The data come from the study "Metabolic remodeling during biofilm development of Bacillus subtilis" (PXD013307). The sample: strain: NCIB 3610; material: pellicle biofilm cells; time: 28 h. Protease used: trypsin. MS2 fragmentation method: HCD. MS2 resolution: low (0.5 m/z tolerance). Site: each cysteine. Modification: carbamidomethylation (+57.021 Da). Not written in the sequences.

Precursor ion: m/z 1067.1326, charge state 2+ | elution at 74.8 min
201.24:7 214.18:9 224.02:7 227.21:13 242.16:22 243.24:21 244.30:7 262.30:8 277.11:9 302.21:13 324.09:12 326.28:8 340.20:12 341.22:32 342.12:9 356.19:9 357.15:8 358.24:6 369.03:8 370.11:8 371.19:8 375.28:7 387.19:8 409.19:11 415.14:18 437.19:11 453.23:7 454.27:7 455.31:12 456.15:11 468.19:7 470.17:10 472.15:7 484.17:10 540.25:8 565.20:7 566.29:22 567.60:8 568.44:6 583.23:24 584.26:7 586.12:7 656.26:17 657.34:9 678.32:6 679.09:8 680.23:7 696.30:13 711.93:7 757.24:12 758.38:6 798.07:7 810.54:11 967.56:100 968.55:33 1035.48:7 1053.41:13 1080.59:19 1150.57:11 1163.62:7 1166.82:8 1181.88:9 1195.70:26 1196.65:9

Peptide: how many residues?
A total of 19 residues.

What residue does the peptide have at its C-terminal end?
Arginine (R)

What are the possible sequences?
  QLVIEILEDIPITPALISR | 99%

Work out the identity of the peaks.
y2+	262.30
y3+	375.28
y6+	656.26
y7+	757.24
y9+	967.56
y9++	484.17
y10+	1080.59
y11+	1195.70
b2+	242.16
b3+	341.22
b4+	454.27
b5+	583.23
b6+	696.30
b9+	1053.41
b10+	1166.82
y4-H2O+	470.17
b2-H2O+	224.02
b3-NH3+	324.09
b4-NH3+	437.19
b5-H2O+	565.20
b5-NH3+	566.29
b6-H2O+	678.32
b9-H2O+	1035.48
a2+	214.18
b5+ iso1	584.26
y6+ iso1	657.34
y7+ iso1	758.38
y9+ iso1	968.55
y11+ iso1	1196.65

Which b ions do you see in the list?
b2, b3, b4, b5, b6, b9 and b10.